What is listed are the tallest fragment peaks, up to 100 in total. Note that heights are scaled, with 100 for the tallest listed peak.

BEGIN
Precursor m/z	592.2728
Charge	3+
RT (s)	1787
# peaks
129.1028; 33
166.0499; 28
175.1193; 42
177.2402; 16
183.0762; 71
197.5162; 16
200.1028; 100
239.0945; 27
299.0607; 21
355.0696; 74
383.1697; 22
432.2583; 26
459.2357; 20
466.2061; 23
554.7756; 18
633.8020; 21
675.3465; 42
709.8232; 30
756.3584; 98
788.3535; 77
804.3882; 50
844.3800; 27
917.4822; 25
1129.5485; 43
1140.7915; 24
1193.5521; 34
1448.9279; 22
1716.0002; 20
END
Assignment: AQSASHM[Oxidation]ELENEKER (99%)
Monoisotopic mass: 1773.7952 Da
Precursor error: +0.8 ppm
Intensity explained: 62%
Backbone bonds with an ion: 7 of 14
Residues whose order the peaks leave open: A1-Q2, S3-H6, M7-E8, N11-E12, K13-E14
Interpreted peaks:
mz,ion
175.1193,y1
183.0762,b2-NH3
200.1028,b2
383.1697,internal SASH
432.2583,y3
459.2357,y7(2+)
675.3465,y5
756.3584,y13-CH4SO(2+)
788.3535,y13(2+)
804.3882,y6
917.4822,y7
1129.5485,y9-CH4SO
1193.5521,y9

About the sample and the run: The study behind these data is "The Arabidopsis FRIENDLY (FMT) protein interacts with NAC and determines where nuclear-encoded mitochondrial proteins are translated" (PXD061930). The sample originates from Arabidopsis thaliana. The study asks which proteins are near the Arabidopsis FRIENDLY (FMT) protein during translation, using TurboID proximity labelling. Seedlings expressing Turbo-FMT or the Turbo-YFP control were labelled with biotin, with or without prior cycloheximide to block translation. Biotinylated proteins were purified and identified by LC-MS/MS. Sample details: material: seedlings; time: 8 days growth, 6 h biotin labelling; medium: liquid medium; extract: streptavidin-purified biotinylated proteins, on-bead trypsin digest. The peptides result from digestion with trypsin. Data were collected on Q Exactive Plus.